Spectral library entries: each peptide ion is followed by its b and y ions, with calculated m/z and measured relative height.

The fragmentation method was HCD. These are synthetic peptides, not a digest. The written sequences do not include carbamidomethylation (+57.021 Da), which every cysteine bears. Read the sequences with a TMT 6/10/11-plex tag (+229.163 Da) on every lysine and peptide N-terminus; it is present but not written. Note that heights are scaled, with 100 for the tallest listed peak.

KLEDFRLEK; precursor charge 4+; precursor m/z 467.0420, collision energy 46
253.163 2 = y2++
294.218 18 = b1++
350.760 13 = b2++
376.276 46 = y1
387.755 6 = y4++
415.281 30 = b3++
416.589 2 = b6+++
461.290 70 = y5++
472.794 100 = b4++
505.318 48 = y2
518.803 3 = y6++
583.324 2 = y7++
587.428 3 = b1
618.402 42 = y3
639.866 1 = y8++
944.582 3 = b4

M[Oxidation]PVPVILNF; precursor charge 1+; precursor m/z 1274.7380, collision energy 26
280.129 2 = y2
377.206 33 = b1
474.258 3 = b2
573.327 100 = b3
670.380 1 = b4
702.419 45 = y6
769.448 43 = b5
882.532 51 = b6
898.540 48 = y8
995.616 45 = b7
1109.659 28 = b8

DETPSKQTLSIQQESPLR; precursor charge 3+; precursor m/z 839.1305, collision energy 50
175.119 74 = y1
288.203 3 = y2
345.197 100 = b1
385.256 20 = y3
472.288 32 = y4
474.240 71 = b2
529.285 2 = y9++
558.819 13 = b6++
575.287 44 = b3
601.330 7 = y5
622.848 10 = b7++
673.372 12 = b8++
729.389 6 = y6
729.914 5 = b9++
759.372 10 = b5
773.430 6 = b10++
857.448 3 = y7
970.532 3 = y8
1057.564 6 = y9
1170.648 3 = y10
1271.695 3 = y11

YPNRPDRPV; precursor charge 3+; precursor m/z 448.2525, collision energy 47
215.139 45 = y2
292.164 2 = y5++
371.240 27 = y3
380.719 7 = b4++
393.234 100 = b1
427.236 2 = y7++
429.245 1 = b5++
475.762 5 = y8++
486.267 20 = y4
486.759 23 = b6++
490.286 2 = b2
583.320 27 = y5
604.329 9 = b3

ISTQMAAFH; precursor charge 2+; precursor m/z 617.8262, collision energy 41
156.077 100 = y1
303.145 10 = y2
343.254 11 = b1
374.182 3 = y3
430.286 7 = b2
531.334 10 = b3
659.393 38 = b4
790.433 26 = b5
861.470 24 = b6
932.507 11 = b7

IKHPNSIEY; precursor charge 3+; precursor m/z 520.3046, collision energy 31
182.081 24 = y1
311.124 2 = y2
343.254 2 = b1
350.760 8 = b2++
419.289 100 = b3++
524.837 26 = b5++
568.353 52 = b6++
624.895 26 = b7++
689.416 42 = b8++
700.512 3 = b2
722.336 3 = y6
837.571 6 = b3

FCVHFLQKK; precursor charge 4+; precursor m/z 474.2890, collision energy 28
367.270 8 = y2++
374.586 2 = y5+++
376.276 7 = y1
377.239 1 = b1
387.202 77 = b4++
420.273 21 = y6+++
431.300 41 = y3++
453.296 1 = y7+++
460.736 24 = b5++
487.842 100 = y4++
506.639 1 = y8+++
506.960 4 = b8+++
517.278 6 = b6++
537.269 11 = b2
561.376 92 = y5++
629.905 10 = y6++
636.338 22 = b3
773.397 4 = b4

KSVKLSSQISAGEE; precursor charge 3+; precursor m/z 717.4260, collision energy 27
148.060 56 = y1
277.103 13 = y2
294.218 5 = b1++
334.124 23 = y3
337.734 3 = b2++
387.268 5 = b3++
405.162 21 = y4
492.194 21 = y5
565.897 13 = b4++
587.428 5 = b1
605.278 8 = y6
622.439 15 = b5++
665.955 18 = b6++
709.471 21 = b7++
773.500 97 = b8++
830.042 100 = b9++
873.558 95 = b10++
909.077 51 = b11++
937.588 54 = b12++
1002.109 28 = b13++